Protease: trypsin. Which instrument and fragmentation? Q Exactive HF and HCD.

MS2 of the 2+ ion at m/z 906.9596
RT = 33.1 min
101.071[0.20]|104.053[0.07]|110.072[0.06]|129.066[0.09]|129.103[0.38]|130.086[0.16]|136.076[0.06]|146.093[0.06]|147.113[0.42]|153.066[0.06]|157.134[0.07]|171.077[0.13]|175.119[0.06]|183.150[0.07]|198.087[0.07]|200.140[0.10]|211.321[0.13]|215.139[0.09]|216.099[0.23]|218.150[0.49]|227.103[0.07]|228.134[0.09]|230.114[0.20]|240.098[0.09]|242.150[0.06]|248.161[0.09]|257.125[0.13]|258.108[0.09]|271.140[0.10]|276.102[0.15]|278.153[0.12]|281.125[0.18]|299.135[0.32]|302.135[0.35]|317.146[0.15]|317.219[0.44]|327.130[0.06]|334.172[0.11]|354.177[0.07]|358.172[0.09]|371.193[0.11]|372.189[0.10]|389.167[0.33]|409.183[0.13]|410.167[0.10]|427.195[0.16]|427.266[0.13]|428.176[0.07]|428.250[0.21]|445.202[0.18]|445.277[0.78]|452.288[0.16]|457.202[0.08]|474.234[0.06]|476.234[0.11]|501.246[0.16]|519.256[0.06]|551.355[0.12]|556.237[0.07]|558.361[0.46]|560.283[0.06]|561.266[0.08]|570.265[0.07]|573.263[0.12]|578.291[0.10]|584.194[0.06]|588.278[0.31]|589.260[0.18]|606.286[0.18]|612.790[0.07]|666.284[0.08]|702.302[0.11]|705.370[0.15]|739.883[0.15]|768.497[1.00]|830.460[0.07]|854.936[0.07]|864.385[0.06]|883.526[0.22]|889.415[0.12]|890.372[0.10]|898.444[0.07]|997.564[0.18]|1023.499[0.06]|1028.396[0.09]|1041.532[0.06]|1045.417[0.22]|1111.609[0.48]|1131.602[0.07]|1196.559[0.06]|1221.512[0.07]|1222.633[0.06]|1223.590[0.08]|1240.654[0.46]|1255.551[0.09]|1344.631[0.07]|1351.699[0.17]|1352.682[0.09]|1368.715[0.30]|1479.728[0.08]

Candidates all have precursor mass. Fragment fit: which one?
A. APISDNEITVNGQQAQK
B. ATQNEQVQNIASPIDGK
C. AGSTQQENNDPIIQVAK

C, AGSTQQENNDPIIQVAK. Matched b and y ions by option: 1 for A, 1 for B and 19 for C.

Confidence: near certain
Assigned peaks: a2 (101.071), b2 (129.066), y1-18 (129.103), y1-17 (130.086), y1 (147.113), b3-18 (198.087), y2-18 (200.140), b3 (216.099), y2 (218.150), int. QV (228.134), int. TQ (230.114), int. QE-18 (240.098), int. IQ (242.150), int. QQ (257.125), int. QE (258.108), b4-18 (299.135), b4 (317.146), y3 (317.219), int. NDP (327.130), int. TQQ (358.172), b5-18 (427.195), y4-18 (427.266), b5-17 (428.176), y4-17 (428.250), b5 (445.202), y4 (445.277), int. PIIQ (452.288), int. PIIQV (551.355), b6-17 (556.237), y5 (558.361), b6 (573.263), b7 (702.302), y13-18^2+ (739.883), y7 (768.497), y8 (883.526), parent-17^2+ (898.444), y9 (997.564), b10-17 (1028.396), b10 (1045.417), y10 (1111.609), y11-18 (1222.633), y11 (1240.654), b12 (1255.551), y12 (1368.715)